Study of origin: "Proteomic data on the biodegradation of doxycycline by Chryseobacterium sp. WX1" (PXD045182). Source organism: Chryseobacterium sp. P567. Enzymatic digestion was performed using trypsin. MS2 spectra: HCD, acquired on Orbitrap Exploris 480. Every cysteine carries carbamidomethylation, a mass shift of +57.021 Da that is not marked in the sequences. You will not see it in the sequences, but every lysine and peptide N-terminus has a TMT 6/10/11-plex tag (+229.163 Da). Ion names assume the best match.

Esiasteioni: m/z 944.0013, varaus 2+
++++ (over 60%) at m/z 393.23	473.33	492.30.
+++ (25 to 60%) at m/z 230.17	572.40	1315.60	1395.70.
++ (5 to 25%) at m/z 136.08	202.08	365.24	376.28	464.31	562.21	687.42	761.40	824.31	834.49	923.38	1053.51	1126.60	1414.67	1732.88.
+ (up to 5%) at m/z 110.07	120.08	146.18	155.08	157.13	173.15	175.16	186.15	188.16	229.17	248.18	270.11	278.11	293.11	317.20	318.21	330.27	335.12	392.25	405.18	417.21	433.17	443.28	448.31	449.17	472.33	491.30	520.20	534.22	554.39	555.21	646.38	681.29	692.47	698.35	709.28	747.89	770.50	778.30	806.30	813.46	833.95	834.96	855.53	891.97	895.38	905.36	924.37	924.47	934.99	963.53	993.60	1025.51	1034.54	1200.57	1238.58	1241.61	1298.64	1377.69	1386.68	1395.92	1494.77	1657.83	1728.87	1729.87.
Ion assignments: 376.28 [y1 +K], 473.33 [y2 +P], 572.40 [y3 +V], 687.42 [y4 +D], 834.49 [y5 +F], 963.53 [y6 +E], 1126.60 [y7 +Y], 1298.64 [y9 +GD], 1395.70 [y10 +P], 698.35 [y10^2], 1494.77 [y11 +V], 747.89 [y11^2], 393.23 [b1 +Y], 492.30 [b2 +V], 646.38 [b4 +PG], 761.40 [b5 +D], 924.47 [b6 +Y], 1053.51 [b7 +E], 1200.57 [b8 +F], 1315.60 [b9 +D], 1414.67 [b10 +V], 554.39 [y3-18], 1377.69 [y10-18], 365.24 [a1], 464.31 [a2], 1025.51 [a7], 1386.68 [a10], 934.99 [precursor-18^2], 155.08 [int(PG)], 270.11 [int(PGD)], 293.11 [int(YE)], 433.17 [int(PGDY)], 555.21 [int(DYEF)], 562.21 [int(PGDYE)], 709.28 [int(PGDYEF)], 120.08 [imm(F)], 136.08 [imm(Y)], 230.17 [cleaved tag]
Likeliest peptide: YVPGDYEFDVPK (confident)
Chemical formula: C84[13C]8H133N15[15N]2O25; Matched intensity: 82%; Backbone bonds with an ion: 11 of 11; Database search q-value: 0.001